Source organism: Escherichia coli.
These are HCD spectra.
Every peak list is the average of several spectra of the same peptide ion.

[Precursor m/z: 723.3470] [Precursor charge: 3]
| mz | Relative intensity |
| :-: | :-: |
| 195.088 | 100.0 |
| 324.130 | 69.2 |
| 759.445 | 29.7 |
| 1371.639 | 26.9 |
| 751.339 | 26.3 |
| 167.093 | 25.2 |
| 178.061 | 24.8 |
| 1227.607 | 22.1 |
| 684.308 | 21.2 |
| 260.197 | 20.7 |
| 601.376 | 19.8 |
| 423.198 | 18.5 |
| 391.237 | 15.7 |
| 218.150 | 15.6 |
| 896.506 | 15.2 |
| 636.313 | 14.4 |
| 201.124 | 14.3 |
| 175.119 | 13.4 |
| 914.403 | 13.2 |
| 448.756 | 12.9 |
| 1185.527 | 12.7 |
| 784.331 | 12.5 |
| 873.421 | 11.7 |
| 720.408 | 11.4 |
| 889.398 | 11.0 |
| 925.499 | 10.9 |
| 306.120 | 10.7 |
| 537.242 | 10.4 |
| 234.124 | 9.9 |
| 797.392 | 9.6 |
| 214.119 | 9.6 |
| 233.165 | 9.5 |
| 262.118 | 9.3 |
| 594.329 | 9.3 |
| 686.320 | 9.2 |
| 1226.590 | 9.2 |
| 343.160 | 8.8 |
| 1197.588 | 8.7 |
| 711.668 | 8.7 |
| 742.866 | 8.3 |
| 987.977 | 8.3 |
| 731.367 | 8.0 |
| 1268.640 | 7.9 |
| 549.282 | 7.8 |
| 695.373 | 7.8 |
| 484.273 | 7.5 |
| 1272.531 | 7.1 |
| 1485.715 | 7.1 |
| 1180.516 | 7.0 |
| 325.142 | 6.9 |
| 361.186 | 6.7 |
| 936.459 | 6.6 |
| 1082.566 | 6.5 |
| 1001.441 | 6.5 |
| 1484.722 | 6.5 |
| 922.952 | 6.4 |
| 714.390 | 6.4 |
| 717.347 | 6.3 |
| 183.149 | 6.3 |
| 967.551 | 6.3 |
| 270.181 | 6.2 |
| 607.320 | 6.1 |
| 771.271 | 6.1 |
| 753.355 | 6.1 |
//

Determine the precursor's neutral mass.
The calculation (m/z − 1.00728) × 3 returns 2167.019 Da.

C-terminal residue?
Lysine, i.e. K.

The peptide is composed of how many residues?
The peptide is 19 residues long.

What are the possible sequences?
HEVNFIC(+57.02)ADDAHGTPIMLK
ID confidence: 99%

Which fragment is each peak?
260.197: y2, 324.130: int(DAH), 343.160: int(EVN), 361.186: int(VNF), 391.237: y3, 448.756: y8++, 484.273: y9++, 601.376: y5, 717.347: parent-H2O+++, 759.445: y7, 784.331: b14++, 889.398: b16++, 896.506: y8, 967.551: y9, 1082.566: y10, 1197.588: y11, 1268.640: y12, 1272.531: b11

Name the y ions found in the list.
y2, y3, y5, y7, y8, y9, y10, y11 and y12.

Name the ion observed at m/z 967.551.
The ion at m/z 967.551 is y9, corresponding to the last 9 residues (AHGTPIMLK), charge 1+.

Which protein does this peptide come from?
Methionine--tRNA ligase (metG, P00959), residues 44 to 62.